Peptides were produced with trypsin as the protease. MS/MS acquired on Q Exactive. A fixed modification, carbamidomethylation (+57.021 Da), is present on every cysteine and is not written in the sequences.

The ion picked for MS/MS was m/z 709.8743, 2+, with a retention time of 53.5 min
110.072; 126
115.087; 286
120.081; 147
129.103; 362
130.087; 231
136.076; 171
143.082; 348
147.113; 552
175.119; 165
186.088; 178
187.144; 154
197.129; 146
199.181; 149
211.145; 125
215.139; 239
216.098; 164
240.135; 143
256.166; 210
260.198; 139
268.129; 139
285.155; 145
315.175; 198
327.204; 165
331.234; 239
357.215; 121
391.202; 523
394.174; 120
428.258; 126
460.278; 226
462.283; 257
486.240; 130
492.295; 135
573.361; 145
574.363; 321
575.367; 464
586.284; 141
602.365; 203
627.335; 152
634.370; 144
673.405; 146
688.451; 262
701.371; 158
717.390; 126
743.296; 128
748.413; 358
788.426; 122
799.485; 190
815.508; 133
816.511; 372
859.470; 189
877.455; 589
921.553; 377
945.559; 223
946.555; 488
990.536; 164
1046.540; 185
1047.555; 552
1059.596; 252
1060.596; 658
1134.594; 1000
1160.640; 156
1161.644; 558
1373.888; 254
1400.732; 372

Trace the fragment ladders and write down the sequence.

The precursor is at m/z 709.8743, its charge is 2+, and its neutral mass is 1417.734 Da.

The y series is read from the C-terminus and starts from water plus a proton (19.018):
y1 175.119: +156.101 = R
y ion 492.295: +317.176 = an unread stretch
y ion 634.370: +142.075 = possibly A + A
y ion 748.413: +114.043 = N
y ion 877.455: +129.042 = E
y ion 990.536: +113.081 = L/I
y ion 1047.555: +57.019 = G
y ion 1134.594: +87.039 = S
MH+ minus the last y ion: 284.15 = a gap that could be F + H, or Q + R

Reading from the N-terminal end, the b series starts at a proton (1.007):
b2 186.088: +185.081 = a gap that could be A + N, or G + Q
b3 285.155: +99.067 = V

These singly charged ions give only part of the sequence: [185.081]VSGLEN[142.075][317.176]R. L stands for leucine or isoleucine, which have the same mass.

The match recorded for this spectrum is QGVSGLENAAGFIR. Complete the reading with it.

- QG: calculated 185.080, observed 185.081
- AA: calculated 142.074, observed 142.075
- GFI: calculated 317.174, observed 317.176
The peptide's calculated mass is 1417.731 Da.

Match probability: 0.99
Assigned peaks:
ion	m/z
imm. F	120.081
y1	175.119
b2	186.088
b3-NH3	268.129
b3	285.155
int VSGL	357.215
y4	492.295
y6	634.370
y7	748.413
y8	877.455
y9	990.536
y10	1047.555
y11	1134.594